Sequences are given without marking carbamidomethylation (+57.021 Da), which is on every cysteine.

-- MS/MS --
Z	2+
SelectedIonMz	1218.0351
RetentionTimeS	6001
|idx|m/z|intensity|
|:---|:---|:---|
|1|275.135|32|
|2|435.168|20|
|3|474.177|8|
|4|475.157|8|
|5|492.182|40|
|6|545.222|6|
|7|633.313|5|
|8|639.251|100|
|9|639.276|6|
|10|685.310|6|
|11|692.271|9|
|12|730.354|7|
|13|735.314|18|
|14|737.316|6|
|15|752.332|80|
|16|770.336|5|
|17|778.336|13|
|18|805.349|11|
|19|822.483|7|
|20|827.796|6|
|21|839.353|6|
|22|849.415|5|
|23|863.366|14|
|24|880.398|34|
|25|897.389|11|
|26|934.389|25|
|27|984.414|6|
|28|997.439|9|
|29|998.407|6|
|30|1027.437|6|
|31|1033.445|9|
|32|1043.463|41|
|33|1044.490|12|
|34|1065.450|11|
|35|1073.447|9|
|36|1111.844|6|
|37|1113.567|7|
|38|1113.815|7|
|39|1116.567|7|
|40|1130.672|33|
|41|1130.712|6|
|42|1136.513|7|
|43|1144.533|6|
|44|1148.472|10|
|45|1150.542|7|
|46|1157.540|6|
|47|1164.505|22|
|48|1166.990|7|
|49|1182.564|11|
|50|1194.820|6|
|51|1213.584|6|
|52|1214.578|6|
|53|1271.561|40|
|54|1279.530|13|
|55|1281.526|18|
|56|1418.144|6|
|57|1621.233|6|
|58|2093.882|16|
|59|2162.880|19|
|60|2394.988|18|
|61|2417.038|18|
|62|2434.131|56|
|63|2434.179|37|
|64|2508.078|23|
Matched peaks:
- y_2, 275.14
- y_3, 435.17
- y_4, 492.18
- y_5, 639.25
- y_6, 752.33
- y_7, 880.40
- y_8, 1043.46
- y_10, 1271.56
- b_7, 805.35
- b_8, 934.39
- b_9, 1065.45
- b_10, 1164.51
- b_11, 1279.53
- y_4-H2O, 474.18
- y_4-NH3, 475.16
- y_6-NH3, 735.31
- y_7-NH3, 863.37
- a_10, 1136.51
Suggested sequence: ITCLGMEEMVDIYQLFGCQQ
Assignment confidence: very high, 99%
Lower-ranked matches: none in contention
Modifications: only the fixed ones; Chemical formula: C104H163N25O34S4; Calculated mass: 2434.0677 Da; Precursor error: -5.0 ppm; Share of listed intensity explained: 51%; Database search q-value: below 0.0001; Order taken from the database: I1-E7

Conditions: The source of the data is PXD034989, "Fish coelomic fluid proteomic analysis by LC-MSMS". enzyme=trypsin. These spectra were measured on timsTOF Pro.